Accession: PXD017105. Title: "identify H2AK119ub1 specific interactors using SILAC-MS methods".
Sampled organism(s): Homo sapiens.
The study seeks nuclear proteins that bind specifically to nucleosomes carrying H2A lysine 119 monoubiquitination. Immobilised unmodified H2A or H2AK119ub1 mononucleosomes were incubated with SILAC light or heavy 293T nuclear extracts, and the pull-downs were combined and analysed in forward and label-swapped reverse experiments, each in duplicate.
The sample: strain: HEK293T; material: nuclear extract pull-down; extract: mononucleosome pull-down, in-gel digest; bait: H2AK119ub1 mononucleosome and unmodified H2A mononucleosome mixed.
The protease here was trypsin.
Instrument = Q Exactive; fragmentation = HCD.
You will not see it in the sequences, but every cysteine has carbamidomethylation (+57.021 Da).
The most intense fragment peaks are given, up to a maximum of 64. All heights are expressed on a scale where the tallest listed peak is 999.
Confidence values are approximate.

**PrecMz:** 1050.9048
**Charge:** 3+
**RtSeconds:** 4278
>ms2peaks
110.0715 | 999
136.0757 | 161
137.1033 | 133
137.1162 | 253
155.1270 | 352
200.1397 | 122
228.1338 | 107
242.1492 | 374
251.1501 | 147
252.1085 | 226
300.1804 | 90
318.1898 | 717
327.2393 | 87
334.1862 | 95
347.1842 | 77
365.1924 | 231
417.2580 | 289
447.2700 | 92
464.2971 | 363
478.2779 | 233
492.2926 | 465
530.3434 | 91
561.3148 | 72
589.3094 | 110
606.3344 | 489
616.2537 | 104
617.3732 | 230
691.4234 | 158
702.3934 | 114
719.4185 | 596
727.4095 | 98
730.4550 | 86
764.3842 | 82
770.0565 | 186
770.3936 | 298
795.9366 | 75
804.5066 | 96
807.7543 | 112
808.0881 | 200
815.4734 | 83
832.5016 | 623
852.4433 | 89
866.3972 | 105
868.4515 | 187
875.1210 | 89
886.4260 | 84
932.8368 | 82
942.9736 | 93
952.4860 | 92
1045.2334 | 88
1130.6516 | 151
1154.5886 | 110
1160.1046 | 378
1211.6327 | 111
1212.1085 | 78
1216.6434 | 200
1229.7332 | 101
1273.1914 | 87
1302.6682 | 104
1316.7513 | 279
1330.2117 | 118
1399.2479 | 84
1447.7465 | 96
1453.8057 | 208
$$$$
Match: AGLLHNILPSQSTDLHHSVGTELLSLVYK(+8)
Match probability: 99%
PTMs: a heavy SILAC label on K29; Elemental formula: C135[13C]6H228N36[15N]2O43; Calculated monoisotopic mass: 3149.6964 Da; Precursor mass error: -1.2 ppm; Intensity explained: 80%; Cleavages seen: 17 of 28; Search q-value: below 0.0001; Protein: DNA-dependent protein kinase catalytic subunit (PRKDC, P78527); Taxon: Homo sapiens; Order not shown by the fragments: A1-L3, L4-H5, P9-D14, S18-V19, G20-E22
Labelled peaks: 155.1270 is y1+, 318.1898 is y2+, 417.2580 is y3+, 530.3434 is y4+, 617.3732 is y5+, 730.4550 is y6+, 1130.6516 is y10+, 1316.7513 is y12+, 1453.8057 is y13+, 727.4095 is y13++, 795.9366 is y14++, 1160.1046 is y21++, 1216.6434 is y22++, 1273.1914 is y23++, 1330.2117 is y24++, 242.1492 is b3+, 492.2926 is b5+, 606.3344 is b6+, 719.4185 is b7+, 832.5016 is b8+, 1447.7465 is b14+, 1154.5886 is b22++, 137.1162 is y1-H2O+, 300.1804 is y2-H2O+, 478.2779 is y8-NH3++, 589.3094 is b6-NH3+, 702.3934 is b7-NH3+, 815.4734 is b8-NH3+, 952.4860 is b18-H2O++, 1302.6682 is b25-NH3++, 464.2971 is a5+, 691.4234 is a7+, 804.5066 is a8+, 1045.2334 is p-NH3+++, 200.1397 is NI-CO internal, 228.1338 is NI internal, 251.1501 is LH internal, 252.1085 is HN internal, 365.1924 is LHN internal, 616.2537 is PSQSTD internal, 110.0715 is imm. H, 136.0757 is imm. Y